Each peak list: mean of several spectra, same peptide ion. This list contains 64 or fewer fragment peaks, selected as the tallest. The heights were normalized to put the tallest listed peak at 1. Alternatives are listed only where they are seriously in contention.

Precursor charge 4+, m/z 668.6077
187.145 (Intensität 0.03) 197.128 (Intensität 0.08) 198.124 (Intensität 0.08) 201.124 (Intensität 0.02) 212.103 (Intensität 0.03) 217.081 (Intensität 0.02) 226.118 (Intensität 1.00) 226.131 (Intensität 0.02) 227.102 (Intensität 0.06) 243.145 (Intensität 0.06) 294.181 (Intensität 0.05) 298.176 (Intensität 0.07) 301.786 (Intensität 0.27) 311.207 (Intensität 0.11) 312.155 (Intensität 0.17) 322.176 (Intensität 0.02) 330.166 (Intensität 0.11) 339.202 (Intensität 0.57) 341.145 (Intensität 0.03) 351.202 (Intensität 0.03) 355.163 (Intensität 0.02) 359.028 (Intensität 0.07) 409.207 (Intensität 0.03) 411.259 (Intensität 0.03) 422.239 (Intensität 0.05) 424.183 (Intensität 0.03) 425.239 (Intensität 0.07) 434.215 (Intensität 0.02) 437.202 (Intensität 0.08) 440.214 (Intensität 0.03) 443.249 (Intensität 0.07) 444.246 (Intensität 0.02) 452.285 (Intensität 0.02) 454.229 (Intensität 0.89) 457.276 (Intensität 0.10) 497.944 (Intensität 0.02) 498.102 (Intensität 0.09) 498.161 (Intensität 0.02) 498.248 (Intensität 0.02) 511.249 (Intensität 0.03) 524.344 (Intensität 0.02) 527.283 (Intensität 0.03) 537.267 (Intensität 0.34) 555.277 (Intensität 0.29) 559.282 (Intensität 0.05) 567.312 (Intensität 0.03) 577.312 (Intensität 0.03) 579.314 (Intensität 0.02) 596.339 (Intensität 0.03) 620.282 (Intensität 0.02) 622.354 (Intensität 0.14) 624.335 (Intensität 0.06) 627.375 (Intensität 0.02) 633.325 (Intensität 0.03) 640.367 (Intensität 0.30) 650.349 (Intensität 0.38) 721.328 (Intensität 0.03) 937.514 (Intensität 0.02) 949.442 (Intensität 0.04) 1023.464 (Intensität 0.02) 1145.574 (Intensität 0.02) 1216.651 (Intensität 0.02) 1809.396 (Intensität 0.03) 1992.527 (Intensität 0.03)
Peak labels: 457.28 y4 | 627.38 y6 | 937.51 y8 | 1216.65 y11 | 197.13 b2 | 298.18 b3 | 411.26 b4 | 524.34 b5
Plausible peptides:
  PVTILTATSGDTGAAVAHAFYGLPNVK: 90%
PTMs: none
Calculated mass: 2670.4017 Da
Taxon: Escherichia coli

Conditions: organism=Escherichia coli. Fragmentation: HCD.